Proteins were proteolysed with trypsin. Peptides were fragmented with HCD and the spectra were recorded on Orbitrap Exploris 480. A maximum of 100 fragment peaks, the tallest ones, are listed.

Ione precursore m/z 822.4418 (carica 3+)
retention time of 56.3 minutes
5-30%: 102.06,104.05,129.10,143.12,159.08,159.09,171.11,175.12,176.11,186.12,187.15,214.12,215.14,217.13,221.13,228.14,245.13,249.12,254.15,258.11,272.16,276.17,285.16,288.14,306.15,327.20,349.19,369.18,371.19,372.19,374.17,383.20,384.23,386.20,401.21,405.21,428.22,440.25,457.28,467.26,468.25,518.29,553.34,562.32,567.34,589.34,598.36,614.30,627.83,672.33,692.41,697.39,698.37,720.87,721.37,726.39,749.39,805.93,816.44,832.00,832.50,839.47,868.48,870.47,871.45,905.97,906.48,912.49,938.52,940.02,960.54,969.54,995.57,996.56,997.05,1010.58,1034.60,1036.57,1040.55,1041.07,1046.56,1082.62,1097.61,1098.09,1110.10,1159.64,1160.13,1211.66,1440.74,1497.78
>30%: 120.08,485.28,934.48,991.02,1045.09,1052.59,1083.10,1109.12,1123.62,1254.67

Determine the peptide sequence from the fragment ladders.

The precursor has m/z 822.4418 and charge 3+, which gives a neutral mass of 2464.304 Da.

y ions: C-terminus first, starting mass water plus a proton (19.018):
y1 175.12: +156.10 = R
y2 276.17: +101.05 = T
y3 405.21: +129.04 = E
y4 518.29: +113.08 = L/I
y5 589.34: +71.05 = A
y6 726.39: +137.05 = H
y7 839.47: +113.08 = L/I
y 995.57: +156.10 = a gap that may be R, or G + V (this step gives no order)
y 1052.59: +57.02 = G
y 1123.62: +71.03 = A
y 1254.67: +131.05 = M
y 1440.74: +186.07 = W
y 1497.78: +57.04 = G
Difference between MH+ and the last y ion: 967.53 = an unresolved gap

b ions read from the N-terminal end; the starting point is a proton (1.007):
b2 159.08: +158.07 = a gap that may be A + S, or G + T (this step gives no order)
b3 272.16: +113.08 = L/I
b4 386.20: +114.04 = N
b5 485.28: +99.08 = V
b6 598.36: +113.08 = L/I
b 1211.66: +613.30 = an unresolved gap

The complement of y 1497.78 lies 370.18 from b 598.36: an unresolved gap

The steps fix <158.07>LNVL<370.18>GWMAG<156.10>LHALETR, where a mass stands for residues that they leave open. L stands for leucine or isoleucine, which have the same mass.

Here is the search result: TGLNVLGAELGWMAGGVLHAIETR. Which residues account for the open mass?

TG weighs 158.069, for the gap of 158.07.
GAEL weighs 370.185, for the gap of 370.18.
GV weighs 156.090, for the gap of 156.10.
Whole peptide: calculated 2464.290 Da, measured 2464.304.

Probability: 99%
Peak identities: y1 175.12 | y2 276.17 | y3 405.21 | y4 518.29 | y5 589.34 | y6 726.39 | y7 839.47 | y9 995.57 | y10 1052.59 | y11 1123.62 | y11(2+) 562.32 | y12 1254.67 | y12(2+) 627.83 | y13 1440.74 | y13(2+) 720.87 | y14 1497.78 | y14(2+) 749.39 | y15(2+) 805.93 | y17(2+) 905.97 | y18(2+) 934.48 | y19(2+) 991.02 | y20(2+) 1040.55 | b2 159.08 | b3 272.16 | b4 386.20 | b5 485.28 | b6 598.36 | b12 1211.66 | b3-18 254.15 | b4-17 369.18 | b5-18 467.26 | b5-17 468.25 | a5 457.28 | p-18(3+) 816.44 | internal-NV-28 186.12 | internal-NV 214.12 | internal-LN 228.14 | internal-GAE 258.11 | internal-GLN 285.16 | internal-LNV 327.20 | internal-LGAE 371.19 | internal-GLNV 384.23 | Imm-E 102.06 | Imm-M 104.05 | Imm-W 159.09 | y13(2+) M+1 721.37 | y17(2+) M+1 906.48
Apparently also in the isolation window: VATLQQAADLAGLELTGLMAHLAR [z=3] - b2 171.11 | y5 567.34 | y8 868.48 | y9 969.54 | y10 1082.62